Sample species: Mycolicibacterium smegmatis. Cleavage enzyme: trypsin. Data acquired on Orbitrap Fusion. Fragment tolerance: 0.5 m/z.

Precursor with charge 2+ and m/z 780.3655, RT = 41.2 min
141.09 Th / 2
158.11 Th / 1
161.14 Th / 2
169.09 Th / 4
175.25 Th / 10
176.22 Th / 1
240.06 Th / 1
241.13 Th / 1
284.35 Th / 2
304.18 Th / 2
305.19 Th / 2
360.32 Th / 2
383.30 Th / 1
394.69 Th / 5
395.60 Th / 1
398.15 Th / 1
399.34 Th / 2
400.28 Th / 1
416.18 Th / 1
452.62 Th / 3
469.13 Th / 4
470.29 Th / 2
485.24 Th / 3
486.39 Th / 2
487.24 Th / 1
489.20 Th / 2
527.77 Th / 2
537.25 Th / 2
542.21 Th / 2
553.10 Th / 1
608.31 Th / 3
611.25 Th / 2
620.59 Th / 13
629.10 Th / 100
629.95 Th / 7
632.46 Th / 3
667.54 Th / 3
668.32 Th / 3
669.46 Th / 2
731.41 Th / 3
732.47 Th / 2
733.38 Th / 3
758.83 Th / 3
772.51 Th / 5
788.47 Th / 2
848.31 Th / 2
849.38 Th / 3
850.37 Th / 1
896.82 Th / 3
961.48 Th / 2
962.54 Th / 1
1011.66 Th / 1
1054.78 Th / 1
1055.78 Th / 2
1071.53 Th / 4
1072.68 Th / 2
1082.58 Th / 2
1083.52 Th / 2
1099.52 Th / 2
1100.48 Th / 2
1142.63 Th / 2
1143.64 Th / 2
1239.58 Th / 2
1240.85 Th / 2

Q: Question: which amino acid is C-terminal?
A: R (arginine).

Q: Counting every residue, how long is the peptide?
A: Number of residues: 13.

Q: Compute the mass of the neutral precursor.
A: The value is 1558.716 Da, the product of (m/z − 1.00728) and 2.

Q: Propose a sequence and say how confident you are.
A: TSDPAANDRFYFR [high, 99%]

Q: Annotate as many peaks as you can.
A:
- 175.25: y1
- 304.18: b3
- 452.62: y6^2+
- 485.24: y3
- 629.10: y10^2+
- 632.46: y4
- 772.51: b8
- 788.47: y5
- 1071.53: y8-NH3
- 1072.68: y8-NH3 M+1
- 1142.63: y9-NH3
- 1143.64: y9-NH3 M+1
- 1239.58: y10-NH3

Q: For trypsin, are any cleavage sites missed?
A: The count is 1, after R9.

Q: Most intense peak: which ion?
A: Peak at m/z 629.10, assigned y10^2+: the last 10 residues (PAANDRFYFR), charge 2+.

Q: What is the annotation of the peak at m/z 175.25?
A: m/z 175.25 corresponds to y1, i.e. the last residue (R), charge 1+.

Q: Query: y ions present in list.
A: y1, y3, y4, y5, y6 and y10.